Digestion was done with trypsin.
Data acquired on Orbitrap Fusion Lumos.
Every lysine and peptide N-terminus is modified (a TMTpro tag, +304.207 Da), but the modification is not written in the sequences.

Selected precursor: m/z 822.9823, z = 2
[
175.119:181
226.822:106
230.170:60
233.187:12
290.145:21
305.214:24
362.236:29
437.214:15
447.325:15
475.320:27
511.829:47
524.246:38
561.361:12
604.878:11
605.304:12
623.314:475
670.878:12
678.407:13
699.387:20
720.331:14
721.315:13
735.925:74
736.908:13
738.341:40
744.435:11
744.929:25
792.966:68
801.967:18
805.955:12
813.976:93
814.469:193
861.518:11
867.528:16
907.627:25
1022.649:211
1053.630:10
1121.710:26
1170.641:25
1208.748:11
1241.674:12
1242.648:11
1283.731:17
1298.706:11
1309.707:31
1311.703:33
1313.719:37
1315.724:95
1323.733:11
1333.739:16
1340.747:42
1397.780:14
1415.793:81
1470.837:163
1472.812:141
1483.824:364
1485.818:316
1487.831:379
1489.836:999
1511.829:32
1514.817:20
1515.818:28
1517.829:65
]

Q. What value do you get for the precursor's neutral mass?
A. 1643.950 Da; that is (m/z − 1.00728) times 2.

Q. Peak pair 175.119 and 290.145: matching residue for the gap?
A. It works out to 115.026, which fits aspartate (D) (residue mass 115.027).

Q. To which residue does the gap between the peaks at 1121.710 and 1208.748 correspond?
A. The match is serine (S): gap 87.038, residue mass 87.032.

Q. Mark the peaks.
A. y1 +R at 175.12 | y2 +D at 290.15 | y3 +F at 437.21 | y4 +S at 524.25 | y5 +V at 623.31 | y6 +D at 738.34 | y7 +K at 1170.64 | y8 +I at 1283.73 | b1 +G at 362.24 | b2 +I at 475.32 | b3 +K at 907.63 | b4 +D at 1022.65 | b4 2+ at 511.83 | b5 +V at 1121.71 | b5 2+ at 561.36 | b6 +S at 1208.75 | b6 2+ at 604.88 | b7 2+ +F at 678.41 | b8 +D at 1470.84 | b8 2+ at 735.93 | y5-H2O at 605.30 | y6-H2O at 720.33 | y6-NH3 at 721.32 | a2 at 447.33 | parent-H2O 2+ at 813.98 | parent-NH3 2+ at 814.47 | whole tag at 305.21

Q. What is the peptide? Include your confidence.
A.
* GIKDVSFDR (99%)